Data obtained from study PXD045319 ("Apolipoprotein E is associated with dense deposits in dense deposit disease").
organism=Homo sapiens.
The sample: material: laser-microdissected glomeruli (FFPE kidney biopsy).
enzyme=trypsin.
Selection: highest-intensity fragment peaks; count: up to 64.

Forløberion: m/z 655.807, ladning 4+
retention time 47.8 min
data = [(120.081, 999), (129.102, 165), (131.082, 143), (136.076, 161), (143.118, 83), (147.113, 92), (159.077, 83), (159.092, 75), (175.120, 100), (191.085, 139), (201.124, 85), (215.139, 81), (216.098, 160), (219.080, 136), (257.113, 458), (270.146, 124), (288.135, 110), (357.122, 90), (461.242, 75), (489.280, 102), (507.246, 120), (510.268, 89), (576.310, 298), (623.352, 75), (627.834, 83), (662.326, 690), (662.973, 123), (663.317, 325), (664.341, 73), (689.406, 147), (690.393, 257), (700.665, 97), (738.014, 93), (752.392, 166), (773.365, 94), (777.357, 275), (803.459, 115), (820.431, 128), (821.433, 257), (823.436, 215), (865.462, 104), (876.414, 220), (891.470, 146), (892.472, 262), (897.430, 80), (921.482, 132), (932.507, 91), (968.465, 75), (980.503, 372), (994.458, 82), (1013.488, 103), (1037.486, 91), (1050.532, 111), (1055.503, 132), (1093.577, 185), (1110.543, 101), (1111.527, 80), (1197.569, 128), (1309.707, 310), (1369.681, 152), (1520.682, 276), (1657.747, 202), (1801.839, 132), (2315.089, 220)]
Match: GTFSQLSELHC(+47.98)DKLHVDPENFR
Match confidence: 85%
Also possible: n/a
Bond coverage: 13 of 21
Protein: Hemoglobin subunit delta (HBD, P02042)
Position in protein: 84-105
Neutral mass: 2619.199 Da
Annotated peaks:
175.12  y1
662.33  y5
777.36  y6
876.41  y7
1013.49  y8
507.25  y8^2
627.83  y10^2
1369.68  y11
1520.68  y12
1657.75  y13
662.97  y16^3
700.67  y17^3
2315.09  y19
159.08  b2
288.14  b3-H2O
131.08  a2
120.08  immonium F